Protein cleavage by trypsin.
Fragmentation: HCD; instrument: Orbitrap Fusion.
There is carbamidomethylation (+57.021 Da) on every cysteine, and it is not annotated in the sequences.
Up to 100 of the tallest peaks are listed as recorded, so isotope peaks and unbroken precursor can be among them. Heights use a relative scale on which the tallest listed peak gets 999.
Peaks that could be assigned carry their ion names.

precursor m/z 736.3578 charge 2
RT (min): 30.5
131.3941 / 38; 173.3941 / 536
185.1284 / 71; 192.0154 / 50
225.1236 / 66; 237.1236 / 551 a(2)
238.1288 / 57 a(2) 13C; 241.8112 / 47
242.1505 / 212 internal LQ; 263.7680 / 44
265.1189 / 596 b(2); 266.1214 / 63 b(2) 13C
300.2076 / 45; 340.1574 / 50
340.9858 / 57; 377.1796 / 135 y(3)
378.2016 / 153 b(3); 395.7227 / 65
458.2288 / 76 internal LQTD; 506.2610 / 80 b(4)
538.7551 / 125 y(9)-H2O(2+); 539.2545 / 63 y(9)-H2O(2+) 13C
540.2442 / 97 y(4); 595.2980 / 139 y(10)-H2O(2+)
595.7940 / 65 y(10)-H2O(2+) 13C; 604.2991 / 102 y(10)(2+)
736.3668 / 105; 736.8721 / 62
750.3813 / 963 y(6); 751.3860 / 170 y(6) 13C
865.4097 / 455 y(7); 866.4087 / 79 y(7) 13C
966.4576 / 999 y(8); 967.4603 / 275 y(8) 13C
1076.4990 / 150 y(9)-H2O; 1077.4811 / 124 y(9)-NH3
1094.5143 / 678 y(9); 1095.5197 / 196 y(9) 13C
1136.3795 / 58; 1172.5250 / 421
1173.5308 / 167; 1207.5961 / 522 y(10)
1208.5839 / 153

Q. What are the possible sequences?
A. TYLQTDPLYSDR
Reliability: confident

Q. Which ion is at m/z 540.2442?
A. At m/z 540.2442 the ion is y(4), which denotes the last 4 residues (YSDR), charge 1+.

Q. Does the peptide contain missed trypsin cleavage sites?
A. None.

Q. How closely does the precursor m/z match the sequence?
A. The error is +1.3 ppm, given a calculated m/z of 736.3568.